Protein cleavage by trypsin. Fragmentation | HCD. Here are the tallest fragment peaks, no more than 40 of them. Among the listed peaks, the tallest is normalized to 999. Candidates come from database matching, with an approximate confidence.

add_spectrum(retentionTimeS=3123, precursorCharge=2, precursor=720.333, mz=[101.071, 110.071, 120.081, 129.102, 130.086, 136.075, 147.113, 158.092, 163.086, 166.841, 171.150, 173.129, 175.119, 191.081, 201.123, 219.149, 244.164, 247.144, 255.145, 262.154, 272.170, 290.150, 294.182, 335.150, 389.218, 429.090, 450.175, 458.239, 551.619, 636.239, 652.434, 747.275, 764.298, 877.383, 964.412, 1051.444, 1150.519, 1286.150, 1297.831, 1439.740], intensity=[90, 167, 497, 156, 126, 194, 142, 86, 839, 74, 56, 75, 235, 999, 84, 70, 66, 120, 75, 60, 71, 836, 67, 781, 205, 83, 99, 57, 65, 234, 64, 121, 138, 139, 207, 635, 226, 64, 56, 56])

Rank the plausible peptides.
(+43.01)-FVVSSLQGEDC(+57.02)R
ID confidence: high

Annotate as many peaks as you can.
b1 (191.081) | a1 (163.086) | b2 (290.150) | y2 (335.150) | y9 (1051.444) | imm(F) (120.081) | y1 (175.119) | y5 (636.239) | y10 (1150.519) | y8 (964.412) | b3 (389.218) | y7 (877.383) | y6 (764.298) | y6-NH3 (747.275) | y3 (450.175) | imm(Q) (101.071) | y1-NH3 (158.092) | int SL (201.123) | int SL-CO (173.129) | a2 (262.154) | b4-H2O (458.239)

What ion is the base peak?
It is b1 at m/z 191.081: the first residue (F), charge 1+.